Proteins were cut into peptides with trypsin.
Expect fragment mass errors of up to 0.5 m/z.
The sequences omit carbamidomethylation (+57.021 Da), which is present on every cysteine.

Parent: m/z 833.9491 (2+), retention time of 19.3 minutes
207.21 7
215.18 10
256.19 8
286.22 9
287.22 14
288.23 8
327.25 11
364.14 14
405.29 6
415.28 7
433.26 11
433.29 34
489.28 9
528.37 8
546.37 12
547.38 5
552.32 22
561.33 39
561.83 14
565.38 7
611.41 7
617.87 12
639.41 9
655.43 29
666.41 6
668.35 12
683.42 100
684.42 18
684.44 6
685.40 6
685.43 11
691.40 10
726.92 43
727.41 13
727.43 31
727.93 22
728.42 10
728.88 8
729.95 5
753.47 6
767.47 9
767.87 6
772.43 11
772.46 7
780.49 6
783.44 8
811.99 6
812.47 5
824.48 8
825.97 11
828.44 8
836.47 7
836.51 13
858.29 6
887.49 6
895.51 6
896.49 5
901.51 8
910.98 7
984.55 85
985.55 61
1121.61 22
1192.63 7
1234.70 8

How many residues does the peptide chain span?
16 residues.

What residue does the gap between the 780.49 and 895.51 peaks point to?
The interval measures 115.02 and matches aspartate (D), residue mass 115.03.

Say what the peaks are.
683.42 (b6); 984.55 (y10); 985.55 (y10 isotope); 726.92 (y14++); 561.33 (y11++); 433.29 (b4); 655.43 (a6); 1121.61 (y11); 552.32 (y11-H2O++); 684.42 (b6 isotope); 287.22 (y2-NH3); 546.37 (b5); 617.87 (y12++); 772.43 (y8); 215.18 (b2); 691.40 (y13++); 489.28 (y5); 286.22 (b3); 528.37 (b5-H2O); 1234.70 (y12); 783.44 (y15++); 666.41 (b6-NH3); 405.29 (a4); 887.49 (y9); 780.49 (b7); 895.51 (b8); 547.38 (b5 isotope)

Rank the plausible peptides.
TIAFIHPDLGIGGAER (99%)

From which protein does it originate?
Alpha-1,3/1,6-mannosyltransferase ALG2 (ALG2, P43636), residues 8 to 23.

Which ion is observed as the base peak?
The peak at m/z 683.42 is assigned to b6, which represents the first 6 residues (TIAFIH), charge 1+.

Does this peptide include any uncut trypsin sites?
Zero.

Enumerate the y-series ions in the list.
y5, y8, y9, y10, y11, y12, y13, y14 and y15.